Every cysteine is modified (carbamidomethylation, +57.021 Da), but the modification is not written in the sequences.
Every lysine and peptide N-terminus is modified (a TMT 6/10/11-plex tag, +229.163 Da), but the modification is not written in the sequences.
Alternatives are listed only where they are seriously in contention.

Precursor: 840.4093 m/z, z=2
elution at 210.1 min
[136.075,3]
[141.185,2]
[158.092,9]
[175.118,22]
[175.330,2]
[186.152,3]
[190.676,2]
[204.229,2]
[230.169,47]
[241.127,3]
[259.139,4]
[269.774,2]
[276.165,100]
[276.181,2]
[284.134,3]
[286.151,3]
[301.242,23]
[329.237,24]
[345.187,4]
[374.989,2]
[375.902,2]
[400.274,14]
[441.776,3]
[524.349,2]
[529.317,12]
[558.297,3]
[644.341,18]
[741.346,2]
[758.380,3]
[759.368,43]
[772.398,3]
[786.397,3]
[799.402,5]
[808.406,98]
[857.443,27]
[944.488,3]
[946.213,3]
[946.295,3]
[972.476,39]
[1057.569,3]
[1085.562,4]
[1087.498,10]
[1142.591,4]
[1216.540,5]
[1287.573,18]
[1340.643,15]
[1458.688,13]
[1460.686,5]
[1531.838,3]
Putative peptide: VAEDDVNLGM[Oxidation]DTR (99%)
Modifications: oxidation on M10 | Formula: C65[13C]4H115N18[15N]O27S | Precursor mass error: +0.3 ppm | Matched intensity: 87% | Backbone bonds with an ion: 10 of 12 | Protein match: Calponin-homology (CH) domain-containing protein (CHLRE_17g704300v5, A0A2K3CP55) | Protein positions: 576-588 | Organism: Chlamydomonas reinhardtii
Assignments:
y1: 175.12
y2: 276.17
b1: 329.24
b2: 400.27
b3: 529.32
b4: 644.34
b5: 759.37
b7: 972.48
b8: 1085.56
b9: 1142.59
y1-NH3: 158.09
y2-NH3: 259.14
y7-CH4SO: 758.38
y8-CH4SO: 857.44
y10-CH4SO: 1087.50
y11-CH4SO: 1216.54
y12-CH4SO: 1287.57
b11-CH4SO: 1340.64
a1: 301.24
a7: 944.49
a8: 1057.57
precursor-CH4SO++: 808.41
tag ion: 230.17

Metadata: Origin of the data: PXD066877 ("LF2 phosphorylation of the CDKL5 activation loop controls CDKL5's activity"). Sample organism: Chlamydomonas reinhardtii. Flagella proteins separated by SDS-PAGE, in-gel trypsin digestion, TMT 6-plex labelling, high-pH reversed-phase fractionation (8 fractions) or Fe-NTA phosphopeptide enrichment; nanoLC C18 on Q Exactive Plus or Orbitrap Fusion. The sample: method: TMT 6-plex, Q Exactive Plus. Digested with trypsin. Precursor fragmentation: HCD.